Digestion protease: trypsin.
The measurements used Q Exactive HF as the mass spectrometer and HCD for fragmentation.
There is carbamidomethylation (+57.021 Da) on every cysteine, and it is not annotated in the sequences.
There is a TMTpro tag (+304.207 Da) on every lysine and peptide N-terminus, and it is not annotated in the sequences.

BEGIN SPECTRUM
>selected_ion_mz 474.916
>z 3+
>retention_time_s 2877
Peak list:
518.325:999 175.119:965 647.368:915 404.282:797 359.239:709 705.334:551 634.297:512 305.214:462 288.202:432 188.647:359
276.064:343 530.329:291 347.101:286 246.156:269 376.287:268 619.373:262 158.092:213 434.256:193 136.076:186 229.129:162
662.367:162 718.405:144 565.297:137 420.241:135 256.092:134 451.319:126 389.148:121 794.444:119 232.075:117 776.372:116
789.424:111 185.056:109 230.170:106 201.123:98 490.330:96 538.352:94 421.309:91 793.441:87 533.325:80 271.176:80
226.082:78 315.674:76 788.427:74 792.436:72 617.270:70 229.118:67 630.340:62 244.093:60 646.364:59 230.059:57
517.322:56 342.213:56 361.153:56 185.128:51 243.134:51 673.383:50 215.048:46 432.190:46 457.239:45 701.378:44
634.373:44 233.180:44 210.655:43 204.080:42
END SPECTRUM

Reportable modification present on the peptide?
No reportable modification.

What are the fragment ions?
  175.119 y1
  246.156 y2
  359.239 y3
  634.297 y5
  705.334 y6
  776.372 y7
  404.282 b1
  518.325 b2
  647.368 b3
  718.405 b4
  158.092 y1-17
  229.129 y2-17
  342.213 y3-17
  457.239 y4-17
  617.270 y5-17
  630.340 b3-17
  701.378 b4-17
  376.287 a1
  490.330 a2
  619.373 a3
  185.128 IA internal
  201.123 DI-28 internal
  204.080 AC-28 internal
  226.082 NE-18 internal
  229.118 DI internal
  232.075 AC internal
  244.093 NE internal
  276.064 CD internal
  347.101 ACD internal
  389.148 CDI internal
  305.214 tag ion

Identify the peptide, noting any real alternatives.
{"VNEAACDIAR": 0.99}

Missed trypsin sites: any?
Zero missed sites.